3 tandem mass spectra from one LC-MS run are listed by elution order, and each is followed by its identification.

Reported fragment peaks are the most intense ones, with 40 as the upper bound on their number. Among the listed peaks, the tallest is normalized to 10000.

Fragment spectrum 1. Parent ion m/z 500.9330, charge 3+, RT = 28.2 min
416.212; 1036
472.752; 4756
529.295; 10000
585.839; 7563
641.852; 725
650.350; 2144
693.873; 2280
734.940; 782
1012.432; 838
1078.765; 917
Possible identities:
#1 GGSELLIEAGDQRR - 0.90
Modified residues: none; Formula: C61H105N21O23; Precursor error: +5.3 ppm; Order not fixed by the main ion series: E8-R14
Ions assigned: [(529.295, "y9++"), (585.839, "y10++"), (472.752, "y8++"), (693.873, "y12++"), (650.350, "y11++"), (416.212, "y7++"), (641.852, "y11-NH3++")]

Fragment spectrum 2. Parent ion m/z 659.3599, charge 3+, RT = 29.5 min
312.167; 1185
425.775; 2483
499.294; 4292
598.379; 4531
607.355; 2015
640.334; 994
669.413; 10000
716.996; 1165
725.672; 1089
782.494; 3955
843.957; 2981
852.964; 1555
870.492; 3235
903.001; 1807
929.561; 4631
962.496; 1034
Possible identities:
#1 ATVQEM(ox)KDKFIAVGLGPR - 0.90
Modified residues: oxidation on M6; Formula: C87H146N24O26S; Precursor error: +0.9 ppm; Order not fixed by the main ion series: A1-K9, G14-G16, P17-R18
Ions assigned: [(669.413, "y7"), (929.561, "y9"), (598.379, "y6"), (499.294, "y5"), (782.494, "y8"), (843.957, "b16-H2O++"), (852.964, "b16++"), (312.167, "y3-NH3")]

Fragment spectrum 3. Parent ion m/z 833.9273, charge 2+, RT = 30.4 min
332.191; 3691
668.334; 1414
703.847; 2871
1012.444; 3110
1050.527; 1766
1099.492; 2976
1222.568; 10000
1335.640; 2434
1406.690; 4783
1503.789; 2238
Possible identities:
#1 IFALGDSSSLRDSNGK - 0.90
Modified residues: none; Formula: C70H115N21O26; Precursor error: +4.7 ppm; Order not fixed by the main ion series: I1-F2, G5-D6, S7-K16
Ions assigned: [(1222.568, "y12"), (1406.690, "y14"), (332.191, "b3"), (703.847, "y14++"), (1335.640, "y13"), (1050.527, "y10"), (668.334, "y13++")]

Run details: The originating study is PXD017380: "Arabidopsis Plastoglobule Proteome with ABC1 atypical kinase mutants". Species: Arabidopsis thaliana. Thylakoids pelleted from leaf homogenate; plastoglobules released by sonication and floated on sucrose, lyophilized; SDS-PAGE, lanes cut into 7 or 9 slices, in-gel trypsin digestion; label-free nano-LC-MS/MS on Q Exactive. Sample conditions: strain: Col-0; time: 2.5 weeks growth; medium: soil, 16 hour photoperiod. enzyme=trypsin. The instrument used was Q Exactive.